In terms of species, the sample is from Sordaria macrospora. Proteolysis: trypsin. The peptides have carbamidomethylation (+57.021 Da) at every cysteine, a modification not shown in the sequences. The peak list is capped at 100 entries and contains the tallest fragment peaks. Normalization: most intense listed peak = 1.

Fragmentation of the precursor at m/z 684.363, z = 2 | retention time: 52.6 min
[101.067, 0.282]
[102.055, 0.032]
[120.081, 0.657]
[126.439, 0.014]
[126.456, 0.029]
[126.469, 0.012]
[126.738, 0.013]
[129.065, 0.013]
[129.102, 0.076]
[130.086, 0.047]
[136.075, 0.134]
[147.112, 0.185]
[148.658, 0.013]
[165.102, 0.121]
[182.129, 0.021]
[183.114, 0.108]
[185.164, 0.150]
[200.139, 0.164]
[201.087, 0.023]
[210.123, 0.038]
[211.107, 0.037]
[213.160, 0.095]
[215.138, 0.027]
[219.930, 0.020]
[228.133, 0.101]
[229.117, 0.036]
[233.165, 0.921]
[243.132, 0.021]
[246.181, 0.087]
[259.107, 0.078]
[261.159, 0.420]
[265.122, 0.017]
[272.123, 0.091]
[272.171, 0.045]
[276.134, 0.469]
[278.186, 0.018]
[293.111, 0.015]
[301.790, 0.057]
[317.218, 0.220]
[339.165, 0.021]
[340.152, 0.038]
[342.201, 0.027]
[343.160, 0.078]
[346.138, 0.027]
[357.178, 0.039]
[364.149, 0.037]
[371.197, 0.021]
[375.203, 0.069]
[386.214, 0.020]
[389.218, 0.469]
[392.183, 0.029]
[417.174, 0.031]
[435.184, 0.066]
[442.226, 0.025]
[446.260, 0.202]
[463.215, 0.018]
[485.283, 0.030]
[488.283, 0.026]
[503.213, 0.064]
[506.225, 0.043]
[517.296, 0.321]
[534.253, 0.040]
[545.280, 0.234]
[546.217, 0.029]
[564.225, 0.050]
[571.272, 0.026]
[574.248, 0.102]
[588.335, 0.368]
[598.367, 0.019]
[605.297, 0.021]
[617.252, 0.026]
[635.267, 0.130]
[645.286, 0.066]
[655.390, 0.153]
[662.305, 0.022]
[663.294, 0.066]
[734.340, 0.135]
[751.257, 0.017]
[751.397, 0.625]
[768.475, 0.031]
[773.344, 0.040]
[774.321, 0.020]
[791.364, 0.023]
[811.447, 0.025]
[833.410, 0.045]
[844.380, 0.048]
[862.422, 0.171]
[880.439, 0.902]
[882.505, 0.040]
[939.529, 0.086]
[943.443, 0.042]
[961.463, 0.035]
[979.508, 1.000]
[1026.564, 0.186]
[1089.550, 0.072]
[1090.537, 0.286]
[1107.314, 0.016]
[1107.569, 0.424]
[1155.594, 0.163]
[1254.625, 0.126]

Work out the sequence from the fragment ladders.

The 2+ precursor at m/z 684.363 corresponds to a neutral mass of 1366.711 Da.

The y ions, taken from the C-terminus, build up from water plus a proton (19.018):
y1 147.112: +128.094 = K
y2 246.181: +99.069 = V
y3 317.218: +71.037 = A
y4 446.260: +129.042 = E
y5 517.296: +71.036 = A
y6 588.335: +71.039 = A
y7 751.397: +163.062 = Y
y8 880.439: +129.042 = E
y9 979.508: +99.069 = V
y10 1107.569: +128.061 = Q
y11 1254.625: +147.056 = F
Interval from the last y ion to the full peptide (MH+): 113.09 = L/I

Take a proton (1.007) as the start and read the b series from the N-terminus:
b2 261.159: +260.152 = a mass that would fit F + L/I
b3 389.218: +128.059 = Q
b4 488.283: +99.065 = V

The assignment is IFQVEYAAEAVK, and calculation gives its mass as 1366.713 Da. Telling L from I takes more than these masses.

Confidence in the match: 0.99
Explained peaks: 102.055: imm(E), 120.081: imm(F), 129.102: y1-H2O+, 130.086: y1-NH3+, 136.075: imm(Y), 147.112: y1+, 200.139: QV-CO internal, 201.087: AE internal, 211.107: VE-H2O internal, 228.133: QV internal, 229.117: VE internal, 233.165: a2+, 246.181: y2+, 261.159: b2+, 272.123: AAE internal, 276.134: FQ internal, 293.111: EY internal, 317.218: y3+, 339.165: QVE-H2O internal, 343.160: AAEA internal, 346.138: EYA-H2O internal, 357.178: QVE internal, 364.149: EYA internal, 375.203: FQV internal, 389.218: b3+, 392.183: VEY internal, 435.184: EYAA internal, 446.260: y4+, 463.215: VEYA internal, 488.283: b4+, 517.296: y5+, 545.280: y10-H2O++, 588.335: y6+, 751.397: y7+, 833.410: b7-H2O+, 862.422: y8-H2O+, 880.439: y8+, 979.508: y9+, 1089.550: y10-H2O+, 1090.537: y10-NH3+, 1107.569: y10+, 1254.625: y11+
Further peaks fit a co-eluting peptide: VLESGNLGLVNPR [z=2] - 213.160: b2+, 272.171: y2+, 342.201: b3+, 386.214: y3+, 485.283: y4+, 598.367: y5+, 655.390: y6+, 768.475: y7+, 939.529: y9+, 1026.564: y10+